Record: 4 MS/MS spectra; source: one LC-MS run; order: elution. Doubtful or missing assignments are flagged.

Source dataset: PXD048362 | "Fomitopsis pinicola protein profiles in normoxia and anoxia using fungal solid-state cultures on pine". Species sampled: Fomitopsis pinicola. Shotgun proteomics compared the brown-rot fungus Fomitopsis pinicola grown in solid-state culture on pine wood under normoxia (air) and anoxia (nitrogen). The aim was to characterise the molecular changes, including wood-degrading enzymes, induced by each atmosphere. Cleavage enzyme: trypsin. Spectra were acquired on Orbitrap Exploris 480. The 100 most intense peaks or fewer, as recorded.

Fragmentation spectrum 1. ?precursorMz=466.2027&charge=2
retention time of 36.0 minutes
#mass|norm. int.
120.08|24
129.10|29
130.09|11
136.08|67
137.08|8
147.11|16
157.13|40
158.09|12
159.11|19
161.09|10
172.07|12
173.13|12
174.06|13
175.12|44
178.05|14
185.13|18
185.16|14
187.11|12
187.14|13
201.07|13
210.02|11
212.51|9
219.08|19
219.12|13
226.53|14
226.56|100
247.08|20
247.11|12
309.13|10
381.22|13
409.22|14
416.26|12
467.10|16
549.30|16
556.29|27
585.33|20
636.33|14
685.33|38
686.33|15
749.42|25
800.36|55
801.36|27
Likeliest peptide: MDEFAYR
How sure: high, 99%
Calculated mass: 930.3906 Da
From protein: Uncharacterized protein (FOMPIDRAFT_100795, S8DSN1)
Peak annotations: 120.08 -> F immonium; 136.08 -> Y immonium; 137.08 -> Y immonium iso1; 158.09 -> y1-17; 175.12 -> y1; 219.08 -> a2; 247.08 -> b2; 409.22 -> y3; 556.29 -> y4; 685.33 -> y5; 686.33 -> y5 iso1; 800.36 -> y6; 801.36 -> y6 iso1

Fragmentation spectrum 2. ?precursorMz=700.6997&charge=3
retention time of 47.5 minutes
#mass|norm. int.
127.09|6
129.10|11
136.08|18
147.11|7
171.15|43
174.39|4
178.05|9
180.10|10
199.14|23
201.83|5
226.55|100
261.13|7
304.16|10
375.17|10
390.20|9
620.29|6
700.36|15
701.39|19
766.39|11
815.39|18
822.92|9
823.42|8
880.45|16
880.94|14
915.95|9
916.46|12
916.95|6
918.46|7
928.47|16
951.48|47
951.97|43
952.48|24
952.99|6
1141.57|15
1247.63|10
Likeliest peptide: VVAADISEERPTVTLEGGEK
How sure: fairly high, 90%
Calculated mass: 2099.0746 Da
From protein: FAD/NAD-binding domain-containing protein (FOMPIDRAFT_160749, S8EHJ1)
Peak annotations: 129.10 -> y1-18; 147.11 -> y1; 171.15 -> a2; 199.14 -> b2; 390.20 -> y4; 766.39 -> y14^2+; 822.92 -> y15^2+; 823.42 -> y15^2+ iso1; 880.45 -> y16^2+; 880.94 -> y16^2+ iso1; 915.95 -> y17^2+; 916.46 -> y9-17; 951.48 -> y18^2+; 951.97 -> y18^2+ iso1; 952.48 -> y18^2+ iso2

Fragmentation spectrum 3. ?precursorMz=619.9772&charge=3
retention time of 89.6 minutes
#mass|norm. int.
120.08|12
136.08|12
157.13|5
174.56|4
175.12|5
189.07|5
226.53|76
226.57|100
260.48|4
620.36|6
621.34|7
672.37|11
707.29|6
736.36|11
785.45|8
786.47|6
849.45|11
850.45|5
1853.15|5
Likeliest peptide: QAFSQYGNILDSIVM[+15.9949]R
How sure: low, 60%
Peak annotations: 120.08 -> F immonium; 136.08 -> Y immonium; 175.12 -> y1; 672.37 -> y6-64; 736.36 -> y6; 785.45 -> y7-64; 849.45 -> y7; 850.45 -> y7 iso1

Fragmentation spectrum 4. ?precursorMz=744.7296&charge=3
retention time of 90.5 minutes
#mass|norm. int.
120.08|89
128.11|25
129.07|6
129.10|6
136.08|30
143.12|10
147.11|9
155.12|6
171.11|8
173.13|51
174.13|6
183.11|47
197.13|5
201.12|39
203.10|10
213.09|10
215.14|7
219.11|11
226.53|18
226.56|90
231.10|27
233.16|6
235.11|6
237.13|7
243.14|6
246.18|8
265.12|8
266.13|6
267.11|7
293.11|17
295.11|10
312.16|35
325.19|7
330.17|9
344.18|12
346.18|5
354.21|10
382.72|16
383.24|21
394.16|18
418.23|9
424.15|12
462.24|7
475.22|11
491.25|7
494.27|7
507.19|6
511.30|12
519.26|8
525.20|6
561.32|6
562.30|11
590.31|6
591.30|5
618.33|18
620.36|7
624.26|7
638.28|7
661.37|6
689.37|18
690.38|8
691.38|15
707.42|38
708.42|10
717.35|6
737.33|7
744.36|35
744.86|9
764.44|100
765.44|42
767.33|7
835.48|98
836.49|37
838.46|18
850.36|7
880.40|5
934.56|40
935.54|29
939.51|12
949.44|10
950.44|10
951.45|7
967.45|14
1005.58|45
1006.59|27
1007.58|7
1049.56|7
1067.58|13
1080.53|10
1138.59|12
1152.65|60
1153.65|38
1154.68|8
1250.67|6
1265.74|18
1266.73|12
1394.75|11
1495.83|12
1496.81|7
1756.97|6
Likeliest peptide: VTEYMLTEIFAVAGPVQHVK
How sure: high, 99%
Calculated mass: 2231.1660 Da
Peak annotations: 120.08 -> F immonium; 129.07 -> internal AG; 129.10 -> y1-18; 136.08 -> Y immonium; 143.12 -> internal AV-28; 147.11 -> y1; 171.11 -> internal AV; 173.13 -> a2; 174.13 -> a2 iso1; 183.11 -> b2-18; 197.13 -> internal PV; 201.12 -> b2; 203.10 -> internal TE-28; 213.09 -> internal TE-18; 215.14 -> internal LT; 219.11 -> internal FA; 231.10 -> internal TE; 237.13 -> internal HV; 243.14 -> internal EI; 246.18 -> y2; 265.12 -> internal EY-28; 266.13 -> internal QH; 267.11 -> internal YM-28; 293.11 -> internal EY; 295.11 -> internal YM; 312.16 -> b3-18; 325.19 -> internal PVQ; 330.17 -> b3; 344.18 -> internal LTE; 346.18 -> internal MLT; 354.21 -> y6^2+; 382.72 -> y7^2+; 383.24 -> y3; 394.16 -> internal TEY; 424.15 -> internal EYM; 462.24 -> internal PVQH; 475.22 -> b4-18; 494.27 -> y4-17; 511.30 -> y4; 525.20 -> internal TEYM; 561.32 -> internal PVQHV; 689.37 -> y13-17^2+; 707.42 -> y6; 708.42 -> y6 iso1; 764.44 -> y7; 765.44 -> y7 iso1; 835.48 -> y8; 934.56 -> y9; 949.44 -> b8-18; 950.44 -> b8-18 iso1; 967.45 -> b8; 1005.58 -> y10; 1080.53 -> b9; 1152.65 -> y11; 1265.74 -> y12; 1495.83 -> y14